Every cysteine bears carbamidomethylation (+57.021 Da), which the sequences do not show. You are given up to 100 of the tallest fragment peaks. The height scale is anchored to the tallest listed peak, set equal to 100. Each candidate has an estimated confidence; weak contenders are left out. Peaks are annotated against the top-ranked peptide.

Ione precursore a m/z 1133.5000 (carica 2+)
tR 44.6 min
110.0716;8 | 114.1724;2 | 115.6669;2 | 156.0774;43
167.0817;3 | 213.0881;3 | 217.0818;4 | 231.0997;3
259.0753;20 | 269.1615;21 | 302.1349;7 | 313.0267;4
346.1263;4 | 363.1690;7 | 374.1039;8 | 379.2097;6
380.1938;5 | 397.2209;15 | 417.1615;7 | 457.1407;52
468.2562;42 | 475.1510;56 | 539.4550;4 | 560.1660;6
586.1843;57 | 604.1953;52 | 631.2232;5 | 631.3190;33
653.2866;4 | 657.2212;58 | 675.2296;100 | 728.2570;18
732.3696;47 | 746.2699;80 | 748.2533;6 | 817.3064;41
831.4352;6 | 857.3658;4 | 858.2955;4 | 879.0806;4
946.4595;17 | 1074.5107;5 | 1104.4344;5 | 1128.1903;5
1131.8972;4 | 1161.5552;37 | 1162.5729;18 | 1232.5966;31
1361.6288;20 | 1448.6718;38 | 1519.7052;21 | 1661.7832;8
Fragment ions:
mz,ion
156.0774,y1 +H
269.1615,y2 +L
397.2209,y3 +Q
468.2562,y4 +A
631.3190,y5 +Y
732.3696,y6 +T
831.4352,y7 +V
946.4595,y8 +D
1074.5107,y9 +Q
1161.5552,y10 +S
1232.5966,y11 +A
1361.6288,y12 +E
1448.6718,y13 +S
1519.7052,y14 +A
1661.7832,y16 +AA
379.2097,y3-18
380.1938,y3-17
302.1349,int. TEA
346.1263,int. DTE
363.1690,int. YAQ
417.1615,int. DTEA
110.0716,H immonium
Peptide call: QMDTEAAASEASQDVTYAQLH
Probability: 90%
Lower-ranked matches: -
Modifications: none; Formula: C93H144N26O38S; Calculated mass: 2264.9856 Da; Share of listed intensity explained: 40%; Bonds covered: 15 of 20; Protein: Leukocyte immunoglobulin-like receptor subfamily B member 3 (LILRB3, O75022); Taxon: Homo sapiens; Stretches of unproven order: Q1-E5

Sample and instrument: Biological source: Homo sapiens. The peptide ions were fragmented by HCD.